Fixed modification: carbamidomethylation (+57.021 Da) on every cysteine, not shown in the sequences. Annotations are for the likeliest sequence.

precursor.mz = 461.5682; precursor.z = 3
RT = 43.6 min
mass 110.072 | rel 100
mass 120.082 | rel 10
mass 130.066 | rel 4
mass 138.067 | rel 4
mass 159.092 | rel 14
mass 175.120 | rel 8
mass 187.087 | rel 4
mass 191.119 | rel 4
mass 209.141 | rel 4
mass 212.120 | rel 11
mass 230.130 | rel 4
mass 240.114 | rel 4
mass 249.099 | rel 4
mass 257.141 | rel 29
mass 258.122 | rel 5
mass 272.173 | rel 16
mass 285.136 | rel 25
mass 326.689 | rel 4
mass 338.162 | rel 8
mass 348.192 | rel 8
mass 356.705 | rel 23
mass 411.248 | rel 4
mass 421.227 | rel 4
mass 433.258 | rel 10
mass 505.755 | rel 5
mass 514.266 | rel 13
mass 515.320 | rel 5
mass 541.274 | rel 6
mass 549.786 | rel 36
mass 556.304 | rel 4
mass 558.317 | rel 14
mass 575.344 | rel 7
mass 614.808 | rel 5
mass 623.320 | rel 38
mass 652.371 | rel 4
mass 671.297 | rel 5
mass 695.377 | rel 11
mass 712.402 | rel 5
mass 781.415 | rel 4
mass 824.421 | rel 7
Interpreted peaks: 110.072 [imm H], 623.320 [y9^2], 549.786 [y8^2], 257.141 [a2], 285.136 [b2], 356.705 [y5^2], 272.173 [y2], 159.092 [imm W], 558.317 [y4-NH3], 514.266 [y7^2], 695.377 [y5-NH3], 120.082 [imm F], 175.120 [y1], 348.192 [y5-NH3^2], 338.162 [b3-H2O], 824.421 [y6-NH3], 575.344 [y4], 541.274 [y8-NH3^2], 614.808 [y9-NH3^2], 712.402 [y5], 671.297 [b5], 505.755 [y7-NH3^2], 421.227 [y6^2], 411.248 [y3-NH3]
Candidate: HFAWEHFRPR, probability 0.99
Modified residues: none
Precursor error: +2.6 ppm
Bond coverage: 8 of 9
Source protein: Opioid growth factor receptor (OGFR, Q9NZT2)
Location: 272-281
Stretches of unproven order: F7-R8

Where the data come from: Sampled organism(s): Homo sapiens. The data were collected using HCD fragmentation.